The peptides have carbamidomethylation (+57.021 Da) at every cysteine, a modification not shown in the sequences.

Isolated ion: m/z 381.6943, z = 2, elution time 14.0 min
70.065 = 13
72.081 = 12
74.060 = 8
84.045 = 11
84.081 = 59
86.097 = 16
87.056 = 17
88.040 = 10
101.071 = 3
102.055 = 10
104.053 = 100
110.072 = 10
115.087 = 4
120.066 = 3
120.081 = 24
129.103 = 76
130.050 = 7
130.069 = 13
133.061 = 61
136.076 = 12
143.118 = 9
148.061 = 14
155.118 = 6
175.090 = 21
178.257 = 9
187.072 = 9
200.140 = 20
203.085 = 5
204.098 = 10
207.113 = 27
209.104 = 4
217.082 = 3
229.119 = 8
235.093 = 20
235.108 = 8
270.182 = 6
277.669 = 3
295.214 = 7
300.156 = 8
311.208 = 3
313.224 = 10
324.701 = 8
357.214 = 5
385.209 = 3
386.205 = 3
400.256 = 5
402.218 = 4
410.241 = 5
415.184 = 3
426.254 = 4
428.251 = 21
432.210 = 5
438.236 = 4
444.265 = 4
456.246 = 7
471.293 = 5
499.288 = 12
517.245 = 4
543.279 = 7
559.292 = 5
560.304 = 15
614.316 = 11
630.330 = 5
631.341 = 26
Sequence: MAKLDAN (confidence 0.99)
Modifications: none
Formula: C31H55N9O11S
Monoisotopic mass: 761.3742 Da
Precursor error: -0.2 ppm
Backbone bonds with an ion: 6 of 6
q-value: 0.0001
Protein: Core histone macro-H2A.1 (MACROH2A1, O75367)
Position in protein: 363-369
Taxon: Homo sapiens
Precursor neutral mass: 761.374 Da
Marked peaks: 104.053 imm. M; 133.061 y1; 84.081 imm. K-NH3; 631.341 y6; 175.090 a2; 428.251 AKLD internal; 87.056 imm. N; 86.097 imm. L/I; 560.304 y5; 614.316 y6-NH3; 88.040 imm. D; 313.224 AKL internal; 204.098 y2; 187.072 y2-NH3; 300.156 LDA internal; 543.279 y5-NH3; 559.292 b5; 357.214 KLD internal; 203.085 b2; 432.210 y4; 630.330 b6; 426.254 b4-H2O; 444.265 b4; 415.184 y4-NH3

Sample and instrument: The sample material stems from Homo sapiens. Conditions of this sample: material: cell lysate affinity pull-down; extract: anti-HA pull-down. Enzymatic digestion was performed using Glu-C. Mass spectrometer: Orbitrap Fusion Lumos. Fragmentation method: HCD.